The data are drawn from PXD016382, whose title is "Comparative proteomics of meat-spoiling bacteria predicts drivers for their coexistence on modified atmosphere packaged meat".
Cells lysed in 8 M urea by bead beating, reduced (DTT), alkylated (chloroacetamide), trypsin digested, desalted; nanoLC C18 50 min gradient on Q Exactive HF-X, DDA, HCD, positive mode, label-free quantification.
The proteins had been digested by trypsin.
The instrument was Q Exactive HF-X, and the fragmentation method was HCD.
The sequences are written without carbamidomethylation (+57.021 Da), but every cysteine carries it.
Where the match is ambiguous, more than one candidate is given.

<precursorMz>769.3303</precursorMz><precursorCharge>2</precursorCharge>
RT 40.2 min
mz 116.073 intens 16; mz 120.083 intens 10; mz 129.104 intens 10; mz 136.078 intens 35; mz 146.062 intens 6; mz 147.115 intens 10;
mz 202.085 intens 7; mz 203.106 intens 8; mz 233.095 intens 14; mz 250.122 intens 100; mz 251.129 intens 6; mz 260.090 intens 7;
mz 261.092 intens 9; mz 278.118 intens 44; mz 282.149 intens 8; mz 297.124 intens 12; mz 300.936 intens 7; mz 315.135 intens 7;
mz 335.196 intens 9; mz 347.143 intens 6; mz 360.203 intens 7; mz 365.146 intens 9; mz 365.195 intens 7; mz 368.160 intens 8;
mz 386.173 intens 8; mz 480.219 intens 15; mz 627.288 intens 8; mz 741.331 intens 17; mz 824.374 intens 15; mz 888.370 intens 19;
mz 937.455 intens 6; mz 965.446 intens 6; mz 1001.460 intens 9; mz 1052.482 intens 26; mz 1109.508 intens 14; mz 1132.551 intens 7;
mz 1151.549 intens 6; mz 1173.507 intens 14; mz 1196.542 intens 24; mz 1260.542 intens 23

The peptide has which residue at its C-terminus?
Lysine, K.

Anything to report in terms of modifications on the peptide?
Yes - oxidation on M7 and oxidation on M11.

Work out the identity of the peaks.
y1 +K 147.12, y3 +M(+15.99)A 365.20, y4 +D 480.22, y5 +F 627.29, y6 +N 741.33, y7 +M(+15.99) 888.37, y8 +I 1001.46, y10 +GD 1173.51, y11 +S 1260.54, b2 +NY 278.12, b3 +S 365.15, y1-H2O 129.10, y7-CH4SO 824.37, y8-CH4SO 937.46, y9-CH4SO 1052.48, y10-CH4SO 1109.51, y11-CH4SO 1196.54, b2-NH3 261.09, b3-H2O 347.14, a2 250.12, internal SGD 260.09, imm F 120.08, imm Y 136.08

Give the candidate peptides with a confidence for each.
NYSGDIM(+15.99)NFDM(+15.99)AK
Posterior probability: 99%
Other possibilities: none close

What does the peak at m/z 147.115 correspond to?
Ion: y1. m/z: 147.115. Corresponds to the last residue (K), charge 1+.

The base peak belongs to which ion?
The peak at m/z 250.122 is assigned to a2, which represents the first 2 residues (NY), charge 1+, minus CO.

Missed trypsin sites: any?
The peptide contains none.

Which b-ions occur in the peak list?
b2 and b3.